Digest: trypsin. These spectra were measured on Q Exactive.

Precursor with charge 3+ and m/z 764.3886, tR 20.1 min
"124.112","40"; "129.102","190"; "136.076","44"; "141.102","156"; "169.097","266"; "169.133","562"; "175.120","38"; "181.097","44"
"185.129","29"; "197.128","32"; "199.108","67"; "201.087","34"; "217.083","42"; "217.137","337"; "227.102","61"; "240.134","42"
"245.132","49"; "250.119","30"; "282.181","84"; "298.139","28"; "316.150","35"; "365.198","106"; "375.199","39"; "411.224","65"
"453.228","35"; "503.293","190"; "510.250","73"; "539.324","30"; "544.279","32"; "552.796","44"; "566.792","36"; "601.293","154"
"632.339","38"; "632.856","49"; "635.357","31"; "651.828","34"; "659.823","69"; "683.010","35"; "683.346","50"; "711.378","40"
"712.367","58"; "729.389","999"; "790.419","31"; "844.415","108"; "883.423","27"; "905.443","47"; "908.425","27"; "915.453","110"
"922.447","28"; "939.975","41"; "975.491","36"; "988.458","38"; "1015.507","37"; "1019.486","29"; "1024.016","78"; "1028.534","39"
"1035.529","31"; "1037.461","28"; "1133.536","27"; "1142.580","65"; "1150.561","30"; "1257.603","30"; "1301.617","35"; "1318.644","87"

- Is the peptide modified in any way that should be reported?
  No, none.

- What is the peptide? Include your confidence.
  LMPALEKNHDNLADPEAREK - secure

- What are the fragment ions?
  y1-18	129.102
int. PA-28	141.102
int. PA	169.097
int. AL	185.129
int. PE-28	199.108
int. EA	201.087
a2	217.137
int. PE	227.102
b2	245.132
int. PAL	282.181
int. PEA	298.139
y6^2	365.198
int. PALE	411.224
y4	503.293
y5	632.339
y18^3	683.010
y18^3 M+1	683.346
y6-18	711.378
y6-17	712.367
y6	729.389
y7	844.415
y15^2	883.423
y8	915.453
y16^2	939.975
y17^2	975.491
y18-17^2	1015.507
y18^2	1024.016
y9	1028.534
y10	1142.580
y11	1257.603